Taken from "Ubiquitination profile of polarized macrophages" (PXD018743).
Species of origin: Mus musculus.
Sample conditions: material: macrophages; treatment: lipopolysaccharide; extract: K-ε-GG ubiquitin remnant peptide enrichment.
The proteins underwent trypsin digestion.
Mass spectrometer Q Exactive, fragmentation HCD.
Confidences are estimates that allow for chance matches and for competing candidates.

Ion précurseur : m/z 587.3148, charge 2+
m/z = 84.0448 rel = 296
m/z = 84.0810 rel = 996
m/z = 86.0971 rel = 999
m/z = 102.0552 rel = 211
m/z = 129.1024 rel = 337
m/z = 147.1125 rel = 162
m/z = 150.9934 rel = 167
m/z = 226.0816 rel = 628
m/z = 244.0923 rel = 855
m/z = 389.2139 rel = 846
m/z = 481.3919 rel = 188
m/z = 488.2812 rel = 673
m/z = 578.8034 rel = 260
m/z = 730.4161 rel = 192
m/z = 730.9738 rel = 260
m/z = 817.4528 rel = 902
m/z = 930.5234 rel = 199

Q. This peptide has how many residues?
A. Number of residues: 9.

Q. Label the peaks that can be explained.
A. [(147.11, "y1 +K"), (389.21, "y3 +NQ"), (488.28, "y4 +V"), (730.42, "y5 +K(gg)"), (817.45, "y6 +S"), (244.09, "b2 +EN"), (129.10, "y1-H2O"), (226.08, "b2-H2O"), (102.06, "a1"), (578.80, "parent-NH3++"), (84.04, "immonium E-H2O"), (84.08, "immonium K-NH3"), (86.10, "immonium L/I")]

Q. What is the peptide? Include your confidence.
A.
- ENLSK(gg)VNQK | 99%

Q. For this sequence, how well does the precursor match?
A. The error is +0.1 ppm, given a calculated m/z of 587.3148.

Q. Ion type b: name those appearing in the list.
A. b2.